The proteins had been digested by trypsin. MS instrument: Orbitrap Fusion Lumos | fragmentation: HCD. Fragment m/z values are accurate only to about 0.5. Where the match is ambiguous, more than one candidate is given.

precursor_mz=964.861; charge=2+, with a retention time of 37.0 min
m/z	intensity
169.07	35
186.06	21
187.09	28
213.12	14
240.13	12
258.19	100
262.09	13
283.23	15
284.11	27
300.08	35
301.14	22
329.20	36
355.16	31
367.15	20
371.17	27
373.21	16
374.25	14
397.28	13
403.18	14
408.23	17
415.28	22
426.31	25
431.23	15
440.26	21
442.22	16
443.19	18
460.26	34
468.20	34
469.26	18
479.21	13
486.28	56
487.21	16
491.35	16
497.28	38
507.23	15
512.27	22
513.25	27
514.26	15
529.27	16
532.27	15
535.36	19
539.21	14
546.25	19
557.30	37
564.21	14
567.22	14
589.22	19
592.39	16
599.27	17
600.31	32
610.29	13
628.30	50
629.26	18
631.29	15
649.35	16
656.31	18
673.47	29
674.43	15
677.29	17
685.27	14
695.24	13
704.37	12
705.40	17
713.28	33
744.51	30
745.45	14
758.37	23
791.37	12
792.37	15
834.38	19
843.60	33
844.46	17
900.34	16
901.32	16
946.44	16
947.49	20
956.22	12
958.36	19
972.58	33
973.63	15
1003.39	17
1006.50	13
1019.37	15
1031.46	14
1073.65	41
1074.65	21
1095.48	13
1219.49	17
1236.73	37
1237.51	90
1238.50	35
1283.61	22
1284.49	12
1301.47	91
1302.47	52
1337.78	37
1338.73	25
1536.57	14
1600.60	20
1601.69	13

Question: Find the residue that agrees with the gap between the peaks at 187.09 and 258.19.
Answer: The gap is 71.10, which matches alanine (A), residue mass 71.04.

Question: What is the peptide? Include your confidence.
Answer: ADAAPAMPDMGGMGGMGGM(ox)GM, probability 85%; or ADAAPAMPDMGGMGGM(ox)GGMGM, probability 10%
Localization is not certain.

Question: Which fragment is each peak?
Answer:
258.19 → b_3
1301.47 → y_14
1302.47 → y_14 iso1
628.30 → b_7
497.28 → b_6
329.20 → b_4
169.07 → b_2-H2O
468.20 → y_5
713.28 → y_8
600.31 → a_7
187.09 → b_2
426.31 → b_5
1600.60 → y_17
958.36 → y_11
629.26 → b_7 iso1
656.31 → y_7
408.23 → b_5-H2O
599.27 → y_6
901.32 → y_10
1601.69 → y_17 iso1
479.21 → b_6-H2O
695.24 → y_8-H2O
610.29 → b_7-H2O
240.13 → b_3-H2O

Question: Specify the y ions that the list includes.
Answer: y5, y6, y7, y8, y10, y11, y14 and y17.